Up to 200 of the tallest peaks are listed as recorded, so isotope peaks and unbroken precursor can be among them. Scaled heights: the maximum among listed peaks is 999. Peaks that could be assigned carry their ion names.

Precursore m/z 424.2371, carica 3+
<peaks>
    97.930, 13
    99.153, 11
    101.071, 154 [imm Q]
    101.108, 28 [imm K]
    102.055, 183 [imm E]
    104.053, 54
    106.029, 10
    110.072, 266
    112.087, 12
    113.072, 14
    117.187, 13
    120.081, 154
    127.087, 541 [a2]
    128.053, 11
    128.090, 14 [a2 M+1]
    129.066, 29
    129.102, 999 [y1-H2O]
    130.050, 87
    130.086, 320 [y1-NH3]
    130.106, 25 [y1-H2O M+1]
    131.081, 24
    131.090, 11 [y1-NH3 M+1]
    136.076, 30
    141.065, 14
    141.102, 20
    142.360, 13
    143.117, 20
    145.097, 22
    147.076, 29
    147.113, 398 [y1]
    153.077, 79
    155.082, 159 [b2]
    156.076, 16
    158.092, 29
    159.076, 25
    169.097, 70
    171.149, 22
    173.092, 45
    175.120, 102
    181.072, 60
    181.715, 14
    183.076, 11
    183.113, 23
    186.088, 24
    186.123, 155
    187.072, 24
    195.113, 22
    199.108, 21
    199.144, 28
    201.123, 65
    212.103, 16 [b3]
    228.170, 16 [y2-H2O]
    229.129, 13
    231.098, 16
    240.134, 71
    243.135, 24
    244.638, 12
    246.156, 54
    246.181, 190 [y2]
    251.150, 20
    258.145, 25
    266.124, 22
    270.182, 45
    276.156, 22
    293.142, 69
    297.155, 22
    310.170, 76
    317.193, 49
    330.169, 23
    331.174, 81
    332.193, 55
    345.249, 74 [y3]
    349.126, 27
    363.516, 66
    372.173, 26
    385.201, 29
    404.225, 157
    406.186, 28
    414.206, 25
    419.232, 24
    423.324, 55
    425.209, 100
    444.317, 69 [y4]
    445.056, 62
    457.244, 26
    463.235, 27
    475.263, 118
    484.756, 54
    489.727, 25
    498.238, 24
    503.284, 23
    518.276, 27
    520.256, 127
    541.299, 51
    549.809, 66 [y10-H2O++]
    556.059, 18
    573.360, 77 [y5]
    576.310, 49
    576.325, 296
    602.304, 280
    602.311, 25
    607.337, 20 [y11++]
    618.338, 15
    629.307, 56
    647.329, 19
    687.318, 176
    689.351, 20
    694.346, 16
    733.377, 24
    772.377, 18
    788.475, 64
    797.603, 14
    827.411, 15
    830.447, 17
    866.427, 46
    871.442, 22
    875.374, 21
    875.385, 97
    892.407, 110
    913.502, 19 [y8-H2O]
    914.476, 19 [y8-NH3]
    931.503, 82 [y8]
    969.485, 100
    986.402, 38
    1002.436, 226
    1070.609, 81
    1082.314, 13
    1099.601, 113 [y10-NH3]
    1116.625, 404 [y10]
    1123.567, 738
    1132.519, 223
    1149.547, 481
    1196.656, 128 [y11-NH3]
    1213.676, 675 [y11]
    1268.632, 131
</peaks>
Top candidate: GPGKTEQEVVVK
P(correct): 99%
Chemical formula: C55H95N15O19 | Theoretical neutral mass: 1269.6929 Da | Share of listed intensity explained: 41% | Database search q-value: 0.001 | Organism: Nematostella vectensis | Measured neutral mass: 1269.689 Da | Peptide ends: one end was not made by the enzyme

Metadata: The sample is from Nematostella vectensis. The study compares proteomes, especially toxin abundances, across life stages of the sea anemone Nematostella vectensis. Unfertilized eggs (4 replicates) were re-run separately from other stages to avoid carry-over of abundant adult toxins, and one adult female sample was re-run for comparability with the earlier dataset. Proteins were digested with trypsin. Which instrument? Q Exactive. Fragments with a clear isotope pattern were recalculated as singly charged ions.